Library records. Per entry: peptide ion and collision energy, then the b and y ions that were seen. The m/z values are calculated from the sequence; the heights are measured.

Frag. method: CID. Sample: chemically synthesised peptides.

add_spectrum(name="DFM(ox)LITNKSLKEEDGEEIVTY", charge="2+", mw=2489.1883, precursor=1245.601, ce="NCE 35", peak_mz=[382.197, 410.138, 495.281, 523.222, 590.308, 624.324, 636.306, 654.355, 656.301, 718.876, 737.354, 753.367, 756.359, 783.398, 810.388, 820.407, 840.911, 851.397, 869.422, 877.428, 925.415, 927.952, 933.943, 979.492, 984.494, 998.464, 1041.036, 1054.458, 1055.006, 1066.524, 1104.541, 1114.554, 1155.064, 1179.608, 1183.500, 1188.088, 1307.703, 1311.595, 1424.679, 1436.745, 1511.711, 1565.788, 1639.806, 1680.815, 1737.836, 1753.849, 1854.897, 1866.879, 1967.981, 1995.922], h=[1.0, 48.3, 8.7, 53.2, 3.2, 5.1, 46.1, 1.2, 3.2, 1.1, 22.9, 1.9, 2.7, 3.5, 15.9, 3.4, 15.0, 8.2, 5.2, 3.5, 5.3, 5.6, 7.9, 12.4, 17.1, 34.6, 35.5, 13.2, 59.1, 29.1, 81.4, 15.1, 43.4, 62.5, 10.5, 37.8, 47.2, 36.5, 12.3, 19.3, 33.0, 36.4, 15.7, 100.0, 6.2, 13.8, 32.6, 16.9, 7.3, 5.8], ion=["y3", "b3", "y4", "b4", "b10(2+)", "y5", "b5", "b11(2+)", "y11(2+)", "b12(2+)", "b6", "y6", "y13(2+)", "b13(2+)", "y7", "y14(2+)", "b14(2+)", "b7", "b15(2+)", "y15(2+)", "y8", "y16(2+)", "b16(2+)", "b8", "y17(2+)", "b17(2+)", "y18(2+)", "y9", "b18(2+)", "b9", "b19(2+)", "y19(2+)", "b20(2+)", "b10", "y10", "y20(2+)", "b11", "y11", "y12", "b12", "y13", "b13", "y14", "b14", "b15", "y15", "y16", "b16", "y17", "b17"])

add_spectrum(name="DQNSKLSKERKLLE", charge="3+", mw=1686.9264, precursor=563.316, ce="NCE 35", peak_mz=[244.093, 261.145, 287.135, 329.716, 343.677, 358.136, 374.229, 387.193, 394.237, 445.168, 451.241, 458.285, 501.801, 502.324, 515.762, 573.263, 593.812, 622.390, 657.860, 658.425, 665.906, 686.347, 714.402, 722.928, 770.944, 773.379, 787.467, 901.474, 915.562, 1002.594, 1030.516, 1115.678, 1186.617, 1243.773, 1330.805], h=[14.8, 7.7, 0.6, 7.6, 0.3, 3.0, 1.0, 0.4, 3.1, 2.9, 0.7, 5.0, 19.7, 19.7, 9.3, 1.4, 5.1, 14.3, 7.1, 18.2, 32.5, 3.3, 39.1, 100.0, 65.6, 2.7, 10.1, 1.4, 1.9, 2.6, 1.3, 1.5, 0.1, 0.1, 0.1], ion=["b2", "y2", "b5(2+)", "y5(2+)", "b6(2+)", "b3", "y3", "b7(2+)", "y6(2+)", "b4", "b8(2+)", "y7(2+)", "y8(2+)", "y4", "b9(2+)", "b5", "b10(2+)", "y10(2+)", "b11(2+)", "y5", "y11(2+)", "b6", "b12(2+)", "y12(2+)", "b13(2+)", "b7", "y6", "b8", "y7", "y8", "b9", "y9", "b10", "y10", "y11"])

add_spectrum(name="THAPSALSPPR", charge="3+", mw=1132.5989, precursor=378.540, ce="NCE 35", peak_mz=[120.061, 175.119, 185.116, 204.106, 228.632, 239.114, 247.622, 272.172, 283.140, 285.174, 310.151, 320.692, 339.682, 364.208, 369.224, 383.198, 407.204, 412.735, 431.725, 448.253, 456.257, 480.251, 494.236, 516.783, 565.273, 569.341, 640.378, 678.357, 727.410, 765.389, 824.462, 862.442], h=[2.3, 4.6, 13.3, 0.7, 32.7, 8.1, 0.9, 6.6, 3.4, 19.6, 2.9, 3.4, 80.4, 6.4, 100.0, 9.8, 0.8, 1.2, 1.1, 2.1, 70.2, 2.4, 10.1, 2.4, 26.7, 2.4, 0.5, 14.4, 0.1, 1.7, 0.1, 0.1], ion=["b2(2+)", "y1", "y3(2+)", "b4(2+)", "y4(2+)", "b2", "b5(2+)", "y2", "b6(2+)", "y5(2+)", "b3", "y6(2+)", "b7(2+)", "y7(2+)", "y3", "b8(2+)", "b4", "y8(2+)", "b9(2+)", "y9(2+)", "y4", "b10(2+)", "b5", "y10(2+)", "b6", "y5", "y6", "b7", "y7", "b8", "y8", "b9"])

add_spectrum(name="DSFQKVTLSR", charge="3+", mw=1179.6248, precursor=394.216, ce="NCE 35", peak_mz=[175.119, 188.121, 203.066, 238.645, 262.151, 288.179, 303.648, 350.135, 352.227, 353.182, 375.235, 403.706, 416.256, 460.248, 476.283, 478.193, 489.790, 503.764, 533.306, 575.351, 606.288, 703.446, 705.357, 806.404], h=[19.6, 3.3, 17.5, 17.0, 19.1, 11.1, 8.2, 9.1, 10.6, 30.4, 44.3, 7.4, 26.5, 8.7, 64.1, 7.5, 100.0, 4.3, 8.1, 3.9, 10.5, 0.6, 5.9, 0.8], ion=["y1", "y3(2+)", "b2", "y4(2+)", "y2", "y5(2+)", "b5(2+)", "b3", "y6(2+)", "b6(2+)", "y3", "b7(2+)", "y7(2+)", "b8(2+)", "y4", "b4", "y8(2+)", "b9(2+)", "y9(2+)", "y5", "b5", "y6", "b6", "b7"])

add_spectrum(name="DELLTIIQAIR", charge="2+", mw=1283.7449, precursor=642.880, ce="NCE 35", peak_mz=[245.077, 288.203, 357.237, 358.161, 359.240, 407.761, 464.303, 471.245, 487.299, 520.845, 572.293, 585.366, 600.383, 685.377, 713.467, 798.461, 814.515, 926.519, 927.599, 997.556, 1040.683, 1110.641], h=[14.1, 37.6, 0.7, 39.8, 32.2, 0.8, 0.9, 35.3, 42.3, 10.0, 21.1, 0.6, 90.5, 32.1, 38.6, 27.1, 100.0, 15.2, 36.4, 49.9, 6.5, 37.3], ion=["b2", "y2", "y6(2+)", "b3", "y3", "y7(2+)", "y8(2+)", "b4", "y4", "y9(2+)", "b5", "y10(2+)", "y5", "b6", "y6", "b7", "y7", "b8", "y8", "b9", "y9", "b10"])

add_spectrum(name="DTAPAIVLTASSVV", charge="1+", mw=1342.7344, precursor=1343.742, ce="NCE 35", peak_mz=[385.172, 456.209, 462.256, 569.293, 668.361, 676.388, 781.445, 882.493, 888.540, 953.530, 959.577, 1040.562, 1056.630, 1127.594, 1127.667, 1226.663, 1228.715], h=[0.3, 0.8, 0.4, 0.3, 1.4, 0.9, 3.1, 4.4, 0.7, 19.6, 0.4, 27.0, 2.7, 11.8, 11.8, 100.0, 1.6], ion=["b4", "b5", "y5", "b6", "b7", "y7", "b8", "b9", "y9", "b10", "y10", "b11", "y11", "b12", "y12", "b13", "y13"])

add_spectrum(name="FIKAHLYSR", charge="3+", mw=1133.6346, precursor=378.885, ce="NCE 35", peak_mz=[175.119, 195.131, 213.111, 261.160, 262.151, 269.653, 299.179, 338.182, 355.721, 373.701, 389.255, 425.214, 437.748, 460.292, 480.769, 494.290, 538.298, 597.351, 675.357, 710.435, 746.394, 874.489], h=[1.0, 0.1, 0.2, 9.3, 9.4, 10.4, 10.9, 7.3, 7.6, 1.7, 0.2, 27.1, 100.0, 0.5, 0.6, 27.4, 15.6, 12.8, 2.1, 0.4, 3.0, 0.1], ion=["y1", "b3(2+)", "y3(2+)", "b2", "y2", "y4(2+)", "b5(2+)", "y5(2+)", "b6(2+)", "y6(2+)", "b3", "y3", "y7(2+)", "b4", "b8(2+)", "y8(2+)", "y4", "b5", "y5", "b6", "y6", "y7"])

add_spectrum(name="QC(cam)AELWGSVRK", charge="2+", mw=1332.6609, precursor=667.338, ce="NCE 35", peak_mz=[289.096, 303.214, 360.134, 366.711, 402.282, 423.253, 487.775, 489.176, 489.314, 523.293, 546.336, 594.285, 602.260, 603.308, 732.415, 788.340, 845.361, 845.499, 932.393, 974.542, 1031.462, 1045.579, 1187.563, 1205.609], h=[7.8, 8.8, 4.7, 0.7, 5.2, 8.1, 7.4, 23.9, 23.9, 6.4, 100.0, 89.1, 34.8, 32.7, 84.4, 9.0, 58.9, 58.9, 0.7, 17.7, 1.6, 36.9, 6.7, 4.8], ion=["b2", "y2", "b3", "y6(2+)", "y3", "y7(2+)", "y8(2+)", "b4", "y4", "y9(2+)", "y5", "b10(2+)", "b5", "y10(2+)", "y6", "b6", "b7", "y7", "b8", "y8", "b9", "y9", "b10", "y10"])

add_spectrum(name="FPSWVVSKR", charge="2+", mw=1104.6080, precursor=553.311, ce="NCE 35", peak_mz=[175.119, 245.128, 245.161, 294.695, 303.214, 332.160, 387.735, 390.246, 431.251, 466.255, 479.777, 489.314, 518.240, 588.383, 617.308, 716.377, 774.462, 803.409, 861.494, 931.504, 958.547], h=[5.8, 7.7, 7.7, 1.2, 2.7, 4.6, 7.0, 13.8, 26.0, 0.8, 100.0, 33.8, 6.3, 42.5, 4.9, 3.1, 27.9, 0.8, 41.5, 4.7, 3.2], ion=["y1", "b2", "y4(2+)", "y5(2+)", "y2", "b3", "y6(2+)", "y3", "y7(2+)", "b8(2+)", "y8(2+)", "y4", "b4", "y5", "b5", "b6", "y6", "b7", "y7", "b8", "y8"])

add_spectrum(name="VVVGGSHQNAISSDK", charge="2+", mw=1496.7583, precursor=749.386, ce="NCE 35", peak_mz=[262.140, 298.213, 349.172, 355.234, 412.255, 436.204, 475.246, 499.287, 500.246, 543.762, 549.288, 572.273, 575.304, 600.784, 620.325, 636.346, 650.318, 676.334, 699.852, 734.368, 764.405, 862.427, 878.448, 949.485, 999.485, 1062.569, 1086.517, 1143.539, 1149.601, 1200.560, 1236.633, 1299.629, 1351.660], h=[1.9, 0.8, 3.5, 1.0, 0.5, 18.2, 0.9, 0.5, 2.9, 1.1, 6.3, 6.0, 1.9, 36.0, 4.6, 6.3, 100.0, 1.7, 9.0, 11.8, 5.3, 10.6, 3.1, 9.2, 11.6, 23.9, 6.8, 9.0, 4.7, 20.0, 1.5, 9.9, 6.6], ion=["y2", "b3", "y3", "b4", "b5", "y4", "b10(2+)", "b6", "y9(2+)", "y10(2+)", "y5", "y11(2+)", "b12(2+)", "y12(2+)", "y6", "b7", "y13(2+)", "b14(2+)", "y14(2+)", "y7", "b8", "y8", "b9", "b10", "y9", "b11", "y10", "y11", "b12", "y12", "b13", "y13", "b14"])

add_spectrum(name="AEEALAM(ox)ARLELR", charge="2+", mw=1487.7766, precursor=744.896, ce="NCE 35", peak_mz=[288.203, 330.130, 379.238, 401.167, 417.246, 480.234, 488.274, 514.251, 530.330, 536.776, 544.816, 580.334, 585.288, 601.298, 644.856, 686.431, 709.377, 732.323, 757.468, 803.360, 904.503, 959.461, 975.540, 1072.546, 1088.625, 1159.662, 1201.588, 1314.672], h=[100.0, 7.3, 2.4, 8.3, 5.9, 1.9, 5.1, 7.4, 11.5, 0.3, 5.6, 22.3, 8.3, 5.7, 71.9, 4.1, 23.8, 4.6, 4.6, 3.1, 2.2, 11.0, 2.6, 6.8, 1.5, 0.4, 94.9, 15.6], ion=["y2", "b3", "y6(2+)", "b4", "y3", "b9(2+)", "y8(2+)", "b5", "y4", "b10(2+)", "y9(2+)", "y10(2+)", "b6", "b11(2+)", "y11(2+)", "y5", "y12(2+)", "b7", "y6", "b8", "y7", "b9", "y8", "b10", "y9", "y10", "b11", "b12"])

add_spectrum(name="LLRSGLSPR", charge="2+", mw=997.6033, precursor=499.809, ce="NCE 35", peak_mz=[175.119, 227.175, 264.169, 265.158, 272.172, 320.711, 359.204, 364.227, 383.277, 386.725, 412.753, 443.267, 470.309, 472.288, 527.330, 529.309, 616.341, 640.414, 727.446, 772.442, 824.499, 885.526], h=[18.8, 10.6, 0.8, 0.6, 14.8, 0.6, 13.7, 0.7, 25.1, 17.1, 6.5, 25.3, 12.6, 20.7, 6.3, 27.1, 100.0, 25.6, 78.6, 2.1, 10.8, 0.3], ion=["y1", "b2", "b5(2+)", "y5(2+)", "y2", "b6(2+)", "y3", "b7(2+)", "b3", "y7(2+)", "b8(2+)", "y8(2+)", "b4", "y4", "b5", "y5", "y6", "b6", "b7", "y7", "b8", "y8"])

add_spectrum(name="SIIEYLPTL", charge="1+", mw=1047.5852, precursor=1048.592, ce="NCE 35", peak_mz=[314.207, 330.202, 443.250, 443.286, 606.313, 606.350, 719.397, 735.392, 816.450, 848.476, 917.498], h=[0.5, 5.1, 12.7, 12.7, 34.0, 34.0, 100.0, 1.9, 3.5, 3.1, 10.0], ion=["b3", "y3", "b4", "y4", "b5", "y5", "b6", "y6", "b7", "y7", "b8"])